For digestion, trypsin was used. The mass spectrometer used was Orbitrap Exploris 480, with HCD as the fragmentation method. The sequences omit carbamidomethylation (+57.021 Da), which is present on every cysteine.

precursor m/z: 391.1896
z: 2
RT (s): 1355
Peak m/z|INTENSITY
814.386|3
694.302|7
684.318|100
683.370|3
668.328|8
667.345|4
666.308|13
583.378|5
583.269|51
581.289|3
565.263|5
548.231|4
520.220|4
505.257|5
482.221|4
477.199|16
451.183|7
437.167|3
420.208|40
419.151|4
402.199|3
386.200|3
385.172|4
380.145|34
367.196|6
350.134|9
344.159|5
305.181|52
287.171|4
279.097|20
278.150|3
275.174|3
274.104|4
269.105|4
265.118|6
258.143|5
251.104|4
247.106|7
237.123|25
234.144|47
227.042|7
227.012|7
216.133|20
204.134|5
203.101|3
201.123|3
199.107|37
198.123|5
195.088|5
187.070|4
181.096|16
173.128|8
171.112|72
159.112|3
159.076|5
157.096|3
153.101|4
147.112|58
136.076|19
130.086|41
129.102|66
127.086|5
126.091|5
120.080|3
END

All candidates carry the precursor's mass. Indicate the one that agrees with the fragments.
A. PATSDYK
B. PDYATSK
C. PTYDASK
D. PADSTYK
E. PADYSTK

Best fit: C

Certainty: 99%
Labelled peaks: y6 684.318, a2 171.112, y1-H2O 129.102, y1 147.112, y3 305.181, y5 583.269, y2 234.144, y1-NH3 130.086, y4 420.208, b2 199.107, internal TYD 380.145, internal TY-CO 237.123, internal YD 279.097, y2-H2O 216.133, Imm-Y 136.076, b2-H2O 181.096, b4 477.199, y6-H2O 666.308, internal YDA 350.134, internal TYDA 451.183, internal TY-H2O 247.106, internal TY 265.118, b3-H2O 344.159, y5-H2O 565.263, internal AS 159.076, y3-H2O 287.171, internal DAS 274.104, internal DA 187.070, b5 548.231, internal YD-CO 251.104, y4-H2O 402.199, internal YDAS 437.167